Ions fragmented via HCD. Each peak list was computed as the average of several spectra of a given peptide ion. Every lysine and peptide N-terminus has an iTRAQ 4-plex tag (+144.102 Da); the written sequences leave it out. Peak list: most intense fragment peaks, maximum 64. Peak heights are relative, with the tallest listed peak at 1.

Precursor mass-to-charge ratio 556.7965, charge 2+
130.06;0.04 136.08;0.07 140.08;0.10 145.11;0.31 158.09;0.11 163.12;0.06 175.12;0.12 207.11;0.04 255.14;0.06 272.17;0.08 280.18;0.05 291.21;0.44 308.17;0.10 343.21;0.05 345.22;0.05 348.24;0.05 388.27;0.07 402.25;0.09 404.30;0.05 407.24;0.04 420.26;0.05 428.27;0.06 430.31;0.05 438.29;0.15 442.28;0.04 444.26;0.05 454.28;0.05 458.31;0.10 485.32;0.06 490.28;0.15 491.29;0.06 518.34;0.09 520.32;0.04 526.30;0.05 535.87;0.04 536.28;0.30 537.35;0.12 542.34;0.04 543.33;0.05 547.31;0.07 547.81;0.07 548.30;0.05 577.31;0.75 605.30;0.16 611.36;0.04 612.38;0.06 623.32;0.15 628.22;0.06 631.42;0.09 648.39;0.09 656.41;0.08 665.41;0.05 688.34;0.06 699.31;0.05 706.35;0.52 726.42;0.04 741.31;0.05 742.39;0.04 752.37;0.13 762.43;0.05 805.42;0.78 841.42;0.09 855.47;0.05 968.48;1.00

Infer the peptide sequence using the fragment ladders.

Precursor at m/z 556.7965 and 2+, hence neutral mass 1111.578 Da.

Start at 19.018 (water plus a proton) and follow the y series from the C-terminus:
y1 175.12: +156.10 = R
y2 272.17: +97.05 = P
y3 343.21: +71.04 = A
y4 490.28: +147.07 = F
y5 577.31: +87.03 = S
y6 706.35: +129.04 = E
y7 805.42: +99.07 = V
From the last y ion to the intact peptide (MH+): 307.17 = Y with the terminal +144.10

From the N-terminus, the b series, with one proton (1.007) as its origin:
b1 308.17: +307.16 = Y with the terminal +144.10
b2 407.24: +99.07 = V
b3 536.28: +129.04 = E
b4 623.32: +87.04 = S
b6 841.42: +218.10 = a gap, perhaps A + F
Step from the last b ion to MH+ less water: 253.16 = a gap, perhaps P + R

The peptide that matches is YVESFAPR, with a calculated mass of 1111.578 Da.

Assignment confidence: firm, 99%
Ions assigned: y7 = 805.42, y5 = 577.31, y6 = 706.35, cleaved tag = 145.11, b3 = 536.28, b4-H2O = 605.30, b4 = 623.32, y4 = 490.28, b5-H2O = 752.37, y1 = 175.12, y1-NH3 = 158.09, b1 = 308.17, b6 = 841.42, y2 = 272.17, immonium Y = 136.08, y6-H2O = 688.34, y2-NH3 = 255.14, y3 = 343.21, a1 = 280.18, b2 = 407.24